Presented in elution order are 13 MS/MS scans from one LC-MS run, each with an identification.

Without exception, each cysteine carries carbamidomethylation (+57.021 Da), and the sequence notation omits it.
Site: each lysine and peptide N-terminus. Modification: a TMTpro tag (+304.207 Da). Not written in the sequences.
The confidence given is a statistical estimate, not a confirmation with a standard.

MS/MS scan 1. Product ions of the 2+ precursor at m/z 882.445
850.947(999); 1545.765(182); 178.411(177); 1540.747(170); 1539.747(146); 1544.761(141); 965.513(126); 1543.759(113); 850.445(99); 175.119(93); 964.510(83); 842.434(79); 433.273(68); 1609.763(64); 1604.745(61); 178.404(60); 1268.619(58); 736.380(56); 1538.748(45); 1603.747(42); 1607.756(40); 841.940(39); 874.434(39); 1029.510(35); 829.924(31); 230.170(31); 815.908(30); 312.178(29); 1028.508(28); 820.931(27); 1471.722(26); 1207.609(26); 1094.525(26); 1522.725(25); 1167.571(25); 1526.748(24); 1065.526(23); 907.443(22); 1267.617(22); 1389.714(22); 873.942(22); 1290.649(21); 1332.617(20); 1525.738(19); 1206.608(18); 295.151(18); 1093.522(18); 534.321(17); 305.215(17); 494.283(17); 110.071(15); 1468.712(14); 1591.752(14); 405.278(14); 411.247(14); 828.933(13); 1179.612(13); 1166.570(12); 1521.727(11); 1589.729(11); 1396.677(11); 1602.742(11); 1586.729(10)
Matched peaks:
110.071 imm(H)
175.119 y1
295.151 y2-NH3
305.215 cleaved tag
312.178 y2
405.278 a1
411.247 y3
433.273 b1
494.283 y4-CH4SO
534.321 b2
736.380 b4
850.445 prec-CH4SO++
907.443 b6
964.510 y8-CH4SO
1028.508 y8
1029.510 y8 13C
1065.526 a7
1093.522 b7
1166.570 y10-CH4SO
1206.608 b8
1207.609 b8 13C
1267.617 y11-CH4SO
Best candidate: QTSDGNWLM(ox)VHR (highly likely, 90%)
PTMs: oxidation on M9 | Explained intensity: 20%

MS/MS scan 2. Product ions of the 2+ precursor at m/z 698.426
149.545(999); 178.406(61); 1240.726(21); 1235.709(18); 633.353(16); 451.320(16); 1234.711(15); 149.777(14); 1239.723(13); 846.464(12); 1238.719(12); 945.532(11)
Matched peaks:
451.320 y1
633.353 b3
846.464 b5
945.532 b6
Best candidate: NVDVNVK (highly likely, 90%)
PTMs: only the fixed ones | Explained intensity: 5%

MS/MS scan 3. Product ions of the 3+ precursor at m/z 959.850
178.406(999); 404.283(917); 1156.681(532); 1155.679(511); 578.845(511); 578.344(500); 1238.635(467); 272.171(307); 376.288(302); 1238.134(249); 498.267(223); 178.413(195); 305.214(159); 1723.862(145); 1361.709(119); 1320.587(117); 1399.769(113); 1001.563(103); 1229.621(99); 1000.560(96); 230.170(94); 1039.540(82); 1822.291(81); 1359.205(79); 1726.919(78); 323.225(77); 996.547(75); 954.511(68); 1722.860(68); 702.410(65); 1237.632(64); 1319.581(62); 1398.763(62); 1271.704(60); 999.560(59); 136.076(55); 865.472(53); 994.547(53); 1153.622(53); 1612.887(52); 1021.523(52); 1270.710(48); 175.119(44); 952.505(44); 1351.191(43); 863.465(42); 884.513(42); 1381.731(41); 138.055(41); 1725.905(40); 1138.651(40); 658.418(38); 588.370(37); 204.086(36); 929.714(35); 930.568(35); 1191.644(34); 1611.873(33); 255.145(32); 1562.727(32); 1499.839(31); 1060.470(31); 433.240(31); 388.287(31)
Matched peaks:
136.076 imm(Y)
175.119 y1
255.145 y2-NH3
272.171 y2
305.214 cleaved tag
376.288 a1
404.283 b1
498.267 y4
578.344 y7++
578.845 y7++ 13C
588.370 b3
658.418 int PQK
702.410 b5
863.465 y12++
865.472 b6
884.513 int PQKPE
930.568 y5
952.505 b7
954.511 y14-H2O++
1021.523 b8-H2O
1039.540 b8
1138.651 y7-NH3
1155.679 y7
1156.681 y7 13C
1237.632 y20++
1270.710 y8
1271.704 y8 13C
1381.731 y9-NH3
1398.763 y9
1611.873 y11
1612.887 y11 13C
1722.860 b14
1725.905 y12
1726.919 y12 13C
Best candidate: VPSGGYSSINNVQDPQKPEPR (almost certain, 99%)
PTMs: only the fixed ones | Explained intensity: 59%

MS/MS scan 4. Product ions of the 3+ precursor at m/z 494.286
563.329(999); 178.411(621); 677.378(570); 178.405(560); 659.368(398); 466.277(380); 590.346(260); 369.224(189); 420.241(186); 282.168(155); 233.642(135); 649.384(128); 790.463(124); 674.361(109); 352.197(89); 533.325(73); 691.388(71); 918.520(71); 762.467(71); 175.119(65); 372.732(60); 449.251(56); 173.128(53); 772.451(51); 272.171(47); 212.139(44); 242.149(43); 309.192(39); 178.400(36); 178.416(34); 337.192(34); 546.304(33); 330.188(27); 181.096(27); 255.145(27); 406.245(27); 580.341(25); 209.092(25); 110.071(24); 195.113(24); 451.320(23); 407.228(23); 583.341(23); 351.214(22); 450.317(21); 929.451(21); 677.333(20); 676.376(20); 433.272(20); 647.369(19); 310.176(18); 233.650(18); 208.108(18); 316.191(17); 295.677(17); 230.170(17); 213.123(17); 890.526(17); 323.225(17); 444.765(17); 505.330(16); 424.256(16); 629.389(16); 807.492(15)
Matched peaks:
175.119 y1
195.113 int PP
233.642 y4++
242.149 int LQ
255.145 y2-NH3
272.171 y2
282.168 y5++
351.214 y3-H2O
352.197 y3-NH3
369.224 y3
420.241 b1
449.251 y4-NH3
466.277 y4
505.330 a2
533.325 b2
546.304 y5-NH3
563.329 y5
590.346 b3
649.384 a4
659.368 b4-H2O
674.361 y6-NH3
677.378 b4
691.388 y6
762.467 a5
772.451 b5-H2O
790.463 b5
890.526 a6
918.520 b6
Best candidate: DLGSLQPPPPR (almost certain, 99%)
PTMs: only the fixed ones | Explained intensity: 68%

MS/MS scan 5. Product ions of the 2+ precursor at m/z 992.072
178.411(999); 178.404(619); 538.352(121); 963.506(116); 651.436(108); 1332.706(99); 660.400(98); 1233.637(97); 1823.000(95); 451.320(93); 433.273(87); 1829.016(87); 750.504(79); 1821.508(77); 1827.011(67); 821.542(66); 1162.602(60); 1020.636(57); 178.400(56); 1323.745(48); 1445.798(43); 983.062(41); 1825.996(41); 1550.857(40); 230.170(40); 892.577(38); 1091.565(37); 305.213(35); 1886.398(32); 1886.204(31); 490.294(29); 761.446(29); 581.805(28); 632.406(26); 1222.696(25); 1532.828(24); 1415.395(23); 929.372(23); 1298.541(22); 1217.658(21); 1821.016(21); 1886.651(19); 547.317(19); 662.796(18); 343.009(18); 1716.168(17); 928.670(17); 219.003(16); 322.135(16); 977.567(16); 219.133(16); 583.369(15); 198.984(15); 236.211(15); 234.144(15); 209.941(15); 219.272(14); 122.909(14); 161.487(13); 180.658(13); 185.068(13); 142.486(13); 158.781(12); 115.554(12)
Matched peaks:
305.213 cleaved tag
433.273 b1
451.320 y1
490.294 b2
538.352 y2
547.317 b3
632.406 a4
651.436 y3
660.400 b4
750.504 y4
761.446 b5
821.542 y5
892.577 y6
963.506 b7
983.062 prec-H2O++
1020.636 y7
1091.565 b8
1162.602 b9
1222.696 y9
1233.637 b10
1323.745 y10
1332.706 b11
1445.798 b12
1532.828 b13
Best candidate: QGGITSDQAAVISK (almost certain, 99%)
PTMs: only the fixed ones | Explained intensity: 36%

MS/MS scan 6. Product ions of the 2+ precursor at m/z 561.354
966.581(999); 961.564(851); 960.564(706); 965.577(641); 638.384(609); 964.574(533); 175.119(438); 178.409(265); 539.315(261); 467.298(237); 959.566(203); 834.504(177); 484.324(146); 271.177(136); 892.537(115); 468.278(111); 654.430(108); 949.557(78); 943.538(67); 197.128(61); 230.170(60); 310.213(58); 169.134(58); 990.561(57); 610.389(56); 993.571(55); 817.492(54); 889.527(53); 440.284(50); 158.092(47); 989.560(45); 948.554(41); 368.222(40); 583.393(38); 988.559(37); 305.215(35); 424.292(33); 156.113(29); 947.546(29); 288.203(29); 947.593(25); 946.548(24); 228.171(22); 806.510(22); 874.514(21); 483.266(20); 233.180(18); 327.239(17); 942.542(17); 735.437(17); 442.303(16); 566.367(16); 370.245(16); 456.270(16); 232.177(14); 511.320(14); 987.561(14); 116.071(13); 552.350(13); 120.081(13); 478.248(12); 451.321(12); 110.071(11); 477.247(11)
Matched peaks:
158.092 y1-NH3
175.119 y1
271.177 y2-NH3
288.203 y2
305.215 cleaved tag
310.213 int PVL
370.245 y3-NH3
440.284 a1
467.298 y4-NH3
468.278 b1
484.324 y4
511.320 a2
539.315 b2
552.350 prec-H2O++
566.367 y5-NH3
583.393 y5
610.389 a3
638.384 b3
654.430 y6
735.437 b4
806.510 a5
834.504 b5
947.593 b6
Best candidate: YAVPVLR (almost certain, 99%)
PTMs: only the fixed ones | Explained intensity: 33%

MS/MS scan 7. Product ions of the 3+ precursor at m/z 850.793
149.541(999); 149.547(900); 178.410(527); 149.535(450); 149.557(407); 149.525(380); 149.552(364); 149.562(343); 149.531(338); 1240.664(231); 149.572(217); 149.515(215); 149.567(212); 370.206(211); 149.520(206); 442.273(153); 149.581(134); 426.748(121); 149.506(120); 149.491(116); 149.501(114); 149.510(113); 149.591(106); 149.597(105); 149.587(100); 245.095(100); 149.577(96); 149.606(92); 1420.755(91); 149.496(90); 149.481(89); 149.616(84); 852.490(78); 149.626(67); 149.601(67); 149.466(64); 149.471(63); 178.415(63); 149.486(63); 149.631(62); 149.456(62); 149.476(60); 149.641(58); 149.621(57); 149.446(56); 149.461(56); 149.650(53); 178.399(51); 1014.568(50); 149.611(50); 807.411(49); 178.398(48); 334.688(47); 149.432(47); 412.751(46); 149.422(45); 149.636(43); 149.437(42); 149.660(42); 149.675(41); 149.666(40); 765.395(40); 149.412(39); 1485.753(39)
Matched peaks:
334.688 b3++
370.206 b4++
426.748 b5++
442.273 b1
852.490 b5
1014.568 y9
1240.664 y11
1420.755 y13-CH4SO
Best candidate: HPEAILTPM(ox)PEGLSQQQVVR (highly likely, 90%)
PTMs: oxidation on M9 | Explained intensity: 10%

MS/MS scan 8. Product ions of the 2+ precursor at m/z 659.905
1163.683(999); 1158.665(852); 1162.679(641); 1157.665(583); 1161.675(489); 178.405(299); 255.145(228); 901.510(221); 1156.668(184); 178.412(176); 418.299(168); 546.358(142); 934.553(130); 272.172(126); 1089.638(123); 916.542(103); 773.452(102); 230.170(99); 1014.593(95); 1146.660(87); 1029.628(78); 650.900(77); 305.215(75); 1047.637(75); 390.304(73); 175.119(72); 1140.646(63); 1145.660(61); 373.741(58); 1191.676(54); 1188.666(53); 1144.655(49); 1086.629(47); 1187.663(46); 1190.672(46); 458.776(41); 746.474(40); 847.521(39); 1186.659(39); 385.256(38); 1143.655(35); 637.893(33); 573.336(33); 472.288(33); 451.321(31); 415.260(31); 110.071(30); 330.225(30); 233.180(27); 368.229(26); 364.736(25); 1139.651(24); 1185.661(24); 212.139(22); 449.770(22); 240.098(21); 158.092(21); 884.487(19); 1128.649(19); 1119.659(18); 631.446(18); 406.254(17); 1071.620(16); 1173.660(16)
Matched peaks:
158.092 y1-NH3
175.119 y1
255.145 y2-NH3
272.172 y2
305.215 cleaved tag
368.229 y3-NH3
385.256 y3
390.304 a1
418.299 b1
472.288 y4
546.358 b2
573.336 y5
631.446 a3
650.900 prec-H2O++
746.474 b4
773.452 y7
847.521 b5
884.487 y8-NH3
901.510 y8
916.542 b6-H2O
934.553 b6
1029.628 b7-H2O
1047.637 b7
Best candidate: LQISTSLPR (almost certain, 99%)
PTMs: only the fixed ones | Explained intensity: 26%

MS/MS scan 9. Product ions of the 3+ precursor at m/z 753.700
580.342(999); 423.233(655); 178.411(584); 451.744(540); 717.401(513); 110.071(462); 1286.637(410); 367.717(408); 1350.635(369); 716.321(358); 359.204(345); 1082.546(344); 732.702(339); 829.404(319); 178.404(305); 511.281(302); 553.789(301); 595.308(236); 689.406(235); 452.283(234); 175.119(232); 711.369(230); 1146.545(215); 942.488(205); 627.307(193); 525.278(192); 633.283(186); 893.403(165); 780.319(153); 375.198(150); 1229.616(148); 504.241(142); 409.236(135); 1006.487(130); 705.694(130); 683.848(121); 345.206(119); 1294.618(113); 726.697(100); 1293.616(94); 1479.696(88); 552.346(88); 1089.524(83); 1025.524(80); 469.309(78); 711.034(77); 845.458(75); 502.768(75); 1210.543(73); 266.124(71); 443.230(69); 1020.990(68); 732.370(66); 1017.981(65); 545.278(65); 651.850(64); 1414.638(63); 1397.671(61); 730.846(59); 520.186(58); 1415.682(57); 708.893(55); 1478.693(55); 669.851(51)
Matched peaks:
110.071 imm(H)
175.119 y1
266.124 int QH
359.204 b3++
375.198 y3
423.233 b4++
443.230 b5-NH3++
451.744 b5++
452.283 b1
504.241 y4
525.278 b6++
545.278 b7-NH3++
552.346 a2
553.789 b7++
580.342 b2
627.307 b8++
633.283 y5
683.848 b9++
689.406 a3
716.321 y6-CH4SO
717.401 b3
732.370 prec-CH4SO+++
780.319 y6
829.404 y7-CH4SO
845.458 b4
893.403 y7
942.488 y8-CH4SO
1006.487 y8
1089.524 y9-CH4SO
1146.545 y10-CH4SO
1210.543 y10
1293.616 y11-CH4SO
1294.618 y11-CH4SO 13C
1350.635 y12-CH4SO
1414.638 y12
1478.693 y13-CH4SO
1479.696 y13-CH4SO 13C
Best candidate: FQHQGFGM(ox)LLM(ox)EEAER (almost certain, 99%)
PTMs: oxidation on M8 and oxidation on M11 | Explained intensity: 64%

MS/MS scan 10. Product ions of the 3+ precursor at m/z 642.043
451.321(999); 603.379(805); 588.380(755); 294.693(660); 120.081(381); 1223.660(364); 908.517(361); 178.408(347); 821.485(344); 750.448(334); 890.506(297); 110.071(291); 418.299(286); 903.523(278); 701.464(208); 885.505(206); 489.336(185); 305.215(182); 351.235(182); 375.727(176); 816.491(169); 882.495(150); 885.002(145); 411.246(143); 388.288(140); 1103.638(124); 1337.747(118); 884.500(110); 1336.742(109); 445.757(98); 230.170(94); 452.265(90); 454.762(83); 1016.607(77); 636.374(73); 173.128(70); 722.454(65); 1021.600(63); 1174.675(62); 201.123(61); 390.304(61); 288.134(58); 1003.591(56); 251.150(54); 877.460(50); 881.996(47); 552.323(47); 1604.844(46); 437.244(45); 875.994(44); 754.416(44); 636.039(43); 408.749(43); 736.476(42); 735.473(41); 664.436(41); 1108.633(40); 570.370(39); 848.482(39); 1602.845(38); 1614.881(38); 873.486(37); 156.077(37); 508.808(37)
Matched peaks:
110.071 imm(H)
120.081 imm(F)
173.128 int SL-CO
201.123 int SL
251.150 int LH
294.693 y2++
305.215 cleaved tag
351.235 y3++
390.304 a1
408.749 y4++
418.299 b1
451.321 y1
452.265 y5++
489.336 b2
508.808 y6++
552.323 y7++
570.370 y2-H2O
588.380 y2
603.379 b3
636.039 prec-H2O+++
636.374 prec-NH3+++
701.464 y3
722.454 a4
750.448 b4
816.491 y4
821.485 b5
885.505 y5-H2O
890.506 b6-H2O
903.523 y5
908.517 b6
1003.591 b7-H2O
1016.607 y6
1021.600 b7
1103.638 y7
1108.633 b8
1174.675 y8
1223.660 b9
1336.742 b10
1337.747 b10 13C
Best candidate: LANFASLSDLHK (almost certain, 99%)
PTMs: only the fixed ones | Explained intensity: 80%

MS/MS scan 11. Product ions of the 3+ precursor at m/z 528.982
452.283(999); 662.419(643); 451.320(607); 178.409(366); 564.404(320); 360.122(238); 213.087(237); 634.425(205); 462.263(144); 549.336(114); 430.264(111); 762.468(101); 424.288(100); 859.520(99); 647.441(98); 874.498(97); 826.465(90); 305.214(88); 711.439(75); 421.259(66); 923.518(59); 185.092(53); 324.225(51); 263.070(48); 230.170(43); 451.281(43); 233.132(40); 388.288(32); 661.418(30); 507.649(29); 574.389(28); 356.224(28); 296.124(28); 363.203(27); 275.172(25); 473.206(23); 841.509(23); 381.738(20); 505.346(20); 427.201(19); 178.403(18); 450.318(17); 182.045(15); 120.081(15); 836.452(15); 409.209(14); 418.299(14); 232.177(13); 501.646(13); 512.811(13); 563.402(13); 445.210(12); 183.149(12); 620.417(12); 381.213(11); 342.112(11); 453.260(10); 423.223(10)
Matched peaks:
120.081 imm(F)
185.092 int PD-CO
213.087 int PD
263.070 int DM(ox)
305.214 cleaved tag
324.225 y3-CH4SO++
356.224 y3++
360.122 int PDM(ox)
423.223 int PLPD
424.288 a1
430.264 y5-CH4SO++
451.320 y1
452.283 b1
453.260 y5-H2O++
462.263 y5++
473.206 int LPDM(ox)
507.649 prec-CH4SO+++
549.336 b2
564.404 y2
634.425 a3
647.441 y3-CH4SO
662.419 b3
711.439 y3
762.468 y4-CH4SO
826.465 y4
859.520 y5-CH4SO
874.498 b5
923.518 y5
Best candidate: FPLPDM(ox)LK (almost certain, 99%)
PTMs: oxidation on M6 | Explained intensity: 82%

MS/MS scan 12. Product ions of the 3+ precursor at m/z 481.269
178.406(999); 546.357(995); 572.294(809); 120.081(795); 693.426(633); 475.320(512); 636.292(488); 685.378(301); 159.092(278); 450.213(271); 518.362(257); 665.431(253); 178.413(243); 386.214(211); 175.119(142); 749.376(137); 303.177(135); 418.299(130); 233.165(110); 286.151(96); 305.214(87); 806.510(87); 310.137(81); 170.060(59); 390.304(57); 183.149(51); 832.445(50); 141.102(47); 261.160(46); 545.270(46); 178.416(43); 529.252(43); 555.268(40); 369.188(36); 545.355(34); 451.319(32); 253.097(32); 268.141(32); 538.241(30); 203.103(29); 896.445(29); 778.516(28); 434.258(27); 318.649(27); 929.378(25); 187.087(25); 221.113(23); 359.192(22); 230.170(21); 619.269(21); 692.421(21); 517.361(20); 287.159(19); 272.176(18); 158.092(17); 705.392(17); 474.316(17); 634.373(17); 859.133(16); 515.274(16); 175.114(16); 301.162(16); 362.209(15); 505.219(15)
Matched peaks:
120.081 imm(F)
158.092 y1-NH3
159.092 imm(W)
175.119 y1
233.165 int FL-CO
261.160 int FL
286.151 y2-NH3
303.177 y2
305.214 cleaved tag
310.137 y4-NH3++
318.649 y4++
386.214 y3-CH4SO
390.304 a1
418.299 b1
450.213 y3
475.320 b2
518.362 a3
546.357 b3
572.294 y4-CH4SO
619.269 y4-NH3
636.292 y4
665.431 a4
685.378 y5-CH4SO
693.426 b4
749.376 y5
778.516 a5
806.510 b5
832.445 y6-CH4SO
896.445 y6
Best candidate: LGAFLWM(ox)QR (almost certain, 99%)
PTMs: oxidation on M7 | Explained intensity: 77%

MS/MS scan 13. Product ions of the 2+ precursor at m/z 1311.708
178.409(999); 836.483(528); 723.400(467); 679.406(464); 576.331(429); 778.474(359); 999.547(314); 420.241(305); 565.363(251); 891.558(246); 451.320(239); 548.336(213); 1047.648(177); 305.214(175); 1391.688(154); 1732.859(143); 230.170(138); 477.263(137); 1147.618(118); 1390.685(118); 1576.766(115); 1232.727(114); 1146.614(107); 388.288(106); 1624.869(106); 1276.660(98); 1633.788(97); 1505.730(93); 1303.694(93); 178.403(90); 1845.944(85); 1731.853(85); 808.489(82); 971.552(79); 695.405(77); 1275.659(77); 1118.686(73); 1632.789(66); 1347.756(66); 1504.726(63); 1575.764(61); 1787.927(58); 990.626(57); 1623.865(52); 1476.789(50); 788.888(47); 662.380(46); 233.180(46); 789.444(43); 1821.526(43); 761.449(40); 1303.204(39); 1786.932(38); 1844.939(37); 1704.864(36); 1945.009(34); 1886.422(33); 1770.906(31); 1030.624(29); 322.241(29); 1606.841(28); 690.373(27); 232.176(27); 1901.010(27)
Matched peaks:
305.214 cleaved tag
420.241 b1
451.320 y1
477.263 b2
548.336 a3
565.363 y2
576.331 b3
662.380 y3-NH3
679.406 y3
695.405 a4
723.400 b4
761.449 y4-NH3
778.474 y4
808.489 a5
836.483 b5
891.558 y5
971.552 a6
990.626 y6
999.547 b6
1030.624 y7-NH3
1047.648 y7
1118.686 y8
1146.614 b7
1147.618 b7 13C
1232.727 y9
1275.659 b8
1276.660 b8 13C
1303.204 prec-NH3++
1347.756 y10
1390.685 b9
1391.688 b9 13C
1476.789 y11
1504.726 b10
1505.730 b10 13C
1575.764 b11
1576.766 b11 13C
1606.841 y12-NH3
1623.865 y12
1632.789 b12
1633.788 b12 13C
1731.853 b13
1732.859 b13 13C
1786.932 y13
1787.927 y13 13C
1844.939 b14
Best candidate: DGVFLYFEDNAGVIVNNK (almost certain, 99%)
PTMs: only the fixed ones | Explained intensity: 77%

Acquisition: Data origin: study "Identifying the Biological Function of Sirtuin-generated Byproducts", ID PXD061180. Species of origin: Homo sapiens. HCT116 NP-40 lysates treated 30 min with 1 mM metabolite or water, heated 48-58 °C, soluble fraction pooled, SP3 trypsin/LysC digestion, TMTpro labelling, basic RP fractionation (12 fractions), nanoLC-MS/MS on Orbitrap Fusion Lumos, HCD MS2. Sample details: strain: HCT116; material: cell lysate; extract: soluble fraction after 48-58 °C heat gradient; multiplexed treatments: water control, O-acetyl-ADP-ribose, ADP-ribose, nicotinamide, NAD, AMP (1 mM each). The peptides come from proteins digested with trypsin. The mass spectrometer used was Orbitrap Fusion Lumos, with HCD as the fragmentation method.